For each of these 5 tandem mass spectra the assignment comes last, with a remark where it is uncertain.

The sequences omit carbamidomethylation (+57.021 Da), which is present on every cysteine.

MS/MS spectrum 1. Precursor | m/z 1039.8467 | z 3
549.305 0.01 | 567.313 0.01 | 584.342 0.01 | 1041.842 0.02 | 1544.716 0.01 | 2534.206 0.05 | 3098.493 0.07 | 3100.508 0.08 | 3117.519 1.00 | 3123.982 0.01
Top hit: QLQTLFQEEK[hydroxyisobutyryl]ELGTLHTEETQEGSQK, probability 35%
Fragment assignments:
549.305 0.01 = ? | 567.313 0.01 = b(5)-NH3 | 584.342 0.01 = b(5) | 1041.842 0.02 = ? | 1544.716 0.01 = y(14) | 2534.206 0.05 = y(21) | 3098.493 0.07 = ? | 3100.508 0.08 = ? | 3117.519 1.00 = prec | 3123.982 0.01 = ?

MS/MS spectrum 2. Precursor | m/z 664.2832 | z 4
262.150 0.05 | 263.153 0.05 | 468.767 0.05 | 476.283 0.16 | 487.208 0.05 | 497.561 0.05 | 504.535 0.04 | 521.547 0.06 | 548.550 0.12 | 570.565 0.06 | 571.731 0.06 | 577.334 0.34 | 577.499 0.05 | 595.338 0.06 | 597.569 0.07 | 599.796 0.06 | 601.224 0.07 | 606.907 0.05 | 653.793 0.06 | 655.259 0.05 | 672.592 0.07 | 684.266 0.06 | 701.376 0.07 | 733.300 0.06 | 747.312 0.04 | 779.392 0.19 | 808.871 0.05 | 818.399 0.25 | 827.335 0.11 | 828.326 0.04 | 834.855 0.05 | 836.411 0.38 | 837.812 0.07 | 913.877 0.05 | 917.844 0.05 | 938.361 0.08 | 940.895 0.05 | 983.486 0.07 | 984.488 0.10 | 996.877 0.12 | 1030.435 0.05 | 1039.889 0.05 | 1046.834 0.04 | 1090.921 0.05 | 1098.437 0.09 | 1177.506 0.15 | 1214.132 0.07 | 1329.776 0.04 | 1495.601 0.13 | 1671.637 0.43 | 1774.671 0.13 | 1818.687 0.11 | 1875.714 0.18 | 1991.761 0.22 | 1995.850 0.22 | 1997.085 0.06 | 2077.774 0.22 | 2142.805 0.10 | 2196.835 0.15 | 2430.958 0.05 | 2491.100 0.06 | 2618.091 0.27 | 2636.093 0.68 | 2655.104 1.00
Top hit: DELHHSGWNTCSSCFGDSTK[hydroxyisobutyryl]SR, probability 40%
Fragment assignments:
262.150 0.05 = y(2) | 263.153 0.05 = ? | 468.767 0.05 = ? | 476.283 0.16 = y(3) | 487.208 0.05 = ? | 497.561 0.05 = ? | 504.535 0.04 = b(13)^3 | 521.547 0.06 = ? | 548.550 0.12 = ? | 570.565 0.06 = ? | 571.731 0.06 = ? | 577.334 0.34 = y(4) | 577.499 0.05 = ? | 595.338 0.06 = ? | 597.569 0.07 = ? | 599.796 0.06 = ? | 601.224 0.07 = ? | 606.907 0.05 = b(15)^3 | 653.793 0.06 = ? | 655.259 0.05 = ? | 672.592 0.07 = ? | 684.266 0.06 = ? | 701.376 0.07 = ? | 733.300 0.06 = ? | 747.312 0.04 = ? | 779.392 0.19 = y(6) | 808.871 0.05 = ? | 818.399 0.25 = y(7)-H2O | 827.335 0.11 = b(21)^3 | 828.326 0.04 = ? | 834.855 0.05 = ? | 836.411 0.38 = y(7) | 837.812 0.07 = ? | 913.877 0.05 = ? | 917.844 0.05 = ? | 938.361 0.08 = b(16)^2 | 940.895 0.05 = ? | 983.486 0.07 = y(8) | 984.488 0.10 = ? | 996.877 0.12 = ? | 1030.435 0.05 = ? | 1039.889 0.05 = ? | 1046.834 0.04 = ? | 1090.921 0.05 = ? | 1098.437 0.09 = ? | 1177.506 0.15 = b(10) | 1214.132 0.07 = ? | 1329.776 0.04 = ? | 1495.601 0.13 = ? | 1671.637 0.43 = b(14) | 1774.671 0.13 = ? | 1818.687 0.11 = b(15) | 1875.714 0.18 = b(16) | 1991.761 0.22 = ? | 1995.850 0.22 = ? | 1997.085 0.06 = ? | 2077.774 0.22 = b(18) | 2142.805 0.10 = ? | 2196.835 0.15 = ? | 2430.958 0.05 = ? | 2491.100 0.06 = ? | 2618.091 0.27 = ? | 2636.093 0.68 = ? | 2655.104 1.00 = ?

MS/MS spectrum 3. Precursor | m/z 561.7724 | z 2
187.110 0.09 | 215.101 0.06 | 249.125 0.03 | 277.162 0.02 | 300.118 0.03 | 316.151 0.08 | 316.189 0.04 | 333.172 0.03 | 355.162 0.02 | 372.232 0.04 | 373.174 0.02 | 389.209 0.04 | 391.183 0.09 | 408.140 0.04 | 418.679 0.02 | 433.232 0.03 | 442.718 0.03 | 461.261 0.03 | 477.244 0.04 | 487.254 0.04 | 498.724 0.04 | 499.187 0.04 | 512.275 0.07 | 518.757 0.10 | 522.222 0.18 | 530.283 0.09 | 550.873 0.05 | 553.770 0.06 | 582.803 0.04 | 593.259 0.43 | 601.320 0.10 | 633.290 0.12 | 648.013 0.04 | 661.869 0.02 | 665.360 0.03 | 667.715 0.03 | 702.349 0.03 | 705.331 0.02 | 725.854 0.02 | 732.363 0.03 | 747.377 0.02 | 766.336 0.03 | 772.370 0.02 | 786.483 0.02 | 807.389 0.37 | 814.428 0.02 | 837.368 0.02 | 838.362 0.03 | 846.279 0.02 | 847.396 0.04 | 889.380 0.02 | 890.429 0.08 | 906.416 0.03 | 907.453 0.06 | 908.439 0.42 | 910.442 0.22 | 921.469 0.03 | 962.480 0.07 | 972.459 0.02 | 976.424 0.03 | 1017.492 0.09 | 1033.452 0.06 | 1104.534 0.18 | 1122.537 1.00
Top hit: DVTK[hydroxyisobutyryl]AMDEK, probability 90%
Modifications: hydroxyisobutyrylation on K4
Fragment assignments:
187.110 0.09 = a(2) | 215.101 0.06 = b(2) | 249.125 0.03 = ? | 277.162 0.02 = ? | 300.118 0.03 = ? | 316.151 0.08 = b(3) | 316.189 0.04 = int. TK[hydroxyisobutyryl] | 333.172 0.03 = ? | 355.162 0.02 = ? | 372.232 0.04 = ? | 373.174 0.02 = y(3)-H2O | 389.209 0.04 = ? | 391.183 0.09 = y(3) | 408.140 0.04 = ? | 418.679 0.02 = ? | 433.232 0.03 = ? | 442.718 0.03 = ? | 461.261 0.03 = ? | 477.244 0.04 = ? | 487.254 0.04 = ? | 498.724 0.04 = ? | 499.187 0.04 = ? | 512.275 0.07 = b(4)-H2O | 518.757 0.10 = ? | 522.222 0.18 = y(4) | 530.283 0.09 = b(4) | 550.873 0.05 = ? | 553.770 0.06 = ? | 582.803 0.04 = ? | 593.259 0.43 = y(5) | 601.320 0.10 = b(5) | 633.290 0.12 = ? | 648.013 0.04 = ? | 661.869 0.02 = ? | 665.360 0.03 = ? | 667.715 0.03 = ? | 702.349 0.03 = ? | 705.331 0.02 = ? | 725.854 0.02 = ? | 732.363 0.03 = b(6) | 747.377 0.02 = ? | 766.336 0.03 = ? | 772.370 0.02 = ? | 786.483 0.02 = ? | 807.389 0.37 = y(6) | 814.428 0.02 = ? | 837.368 0.02 = ? | 838.362 0.03 = ? | 846.279 0.02 = ? | 847.396 0.04 = b(7) | 889.380 0.02 = ? | 890.429 0.08 = y(7)-H2O | 906.416 0.03 = ? | 907.453 0.06 = ? | 908.439 0.42 = y(7) | 910.442 0.22 = ? | 921.469 0.03 = ? | 962.480 0.07 = ? | 972.459 0.02 = ? | 976.424 0.03 = b(8) | 1017.492 0.09 = ? | 1033.452 0.06 = ? | 1104.534 0.18 = ? | 1122.537 1.00 = prec

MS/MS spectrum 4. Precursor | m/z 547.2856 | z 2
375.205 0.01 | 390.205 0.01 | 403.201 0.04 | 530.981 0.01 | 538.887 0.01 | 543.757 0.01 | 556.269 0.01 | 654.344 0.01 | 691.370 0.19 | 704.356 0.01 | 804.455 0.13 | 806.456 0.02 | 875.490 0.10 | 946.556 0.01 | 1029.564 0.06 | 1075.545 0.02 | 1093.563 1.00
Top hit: M[Oxidation]AAISK[hydroxyisobutyryl]ASGR, probability 40%
Fragment assignments:
375.205 0.01 = a(4) | 390.205 0.01 = y(4) | 403.201 0.04 = b(4) | 530.981 0.01 = ? | 538.887 0.01 = ? | 543.757 0.01 = ? | 556.269 0.01 = ? | 654.344 0.01 = ? | 691.370 0.19 = y(6) | 704.356 0.01 = b(6) | 804.455 0.13 = y(7) | 806.456 0.02 = ? | 875.490 0.10 = y(8) | 946.556 0.01 = ? | 1029.564 0.06 = ? | 1075.545 0.02 = ? | 1093.563 1.00 = prec

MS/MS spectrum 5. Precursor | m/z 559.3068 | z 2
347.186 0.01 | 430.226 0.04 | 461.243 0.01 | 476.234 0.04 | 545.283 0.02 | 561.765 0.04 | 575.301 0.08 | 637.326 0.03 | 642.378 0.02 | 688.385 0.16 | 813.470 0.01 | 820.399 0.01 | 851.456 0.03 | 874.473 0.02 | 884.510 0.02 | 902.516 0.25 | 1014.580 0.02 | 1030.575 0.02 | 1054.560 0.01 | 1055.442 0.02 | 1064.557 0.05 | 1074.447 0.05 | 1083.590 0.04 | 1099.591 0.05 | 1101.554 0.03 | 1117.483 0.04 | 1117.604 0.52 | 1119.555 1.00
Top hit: SQK[hydroxyisobutyryl]LVEEAK, probability 90%
Modifications: hydroxyisobutyrylation on K3
Fragment assignments:
347.186 0.01 = ? | 430.226 0.04 = b(3) | 461.243 0.01 = ? | 476.234 0.04 = y(4) | 545.283 0.02 = ? | 561.765 0.04 = ? | 575.301 0.08 = y(5) | 637.326 0.03 = ? | 642.378 0.02 = b(5) | 688.385 0.16 = y(6) | 813.470 0.01 = ? | 820.399 0.01 = ? | 851.456 0.03 = ? | 874.473 0.02 = ? | 884.510 0.02 = y(7)-H2O | 902.516 0.25 = y(7) | 1014.580 0.02 = ? | 1030.575 0.02 = y(8) | 1054.560 0.01 = ? | 1055.442 0.02 = ? | 1064.557 0.05 = ? | 1074.447 0.05 = ? | 1083.590 0.04 = ? | 1099.591 0.05 = ? | 1101.554 0.03 = ? | 1117.483 0.04 = ? | 1117.604 0.52 = prec | 1119.555 1.00 = ?

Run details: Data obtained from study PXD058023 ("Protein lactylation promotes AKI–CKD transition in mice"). Organism of origin: Mus musculus. Peptides were produced with trypsin as the protease. Measured on timsTOF Pro. The software merged each recognised isotope cluster into one peak at charge 1.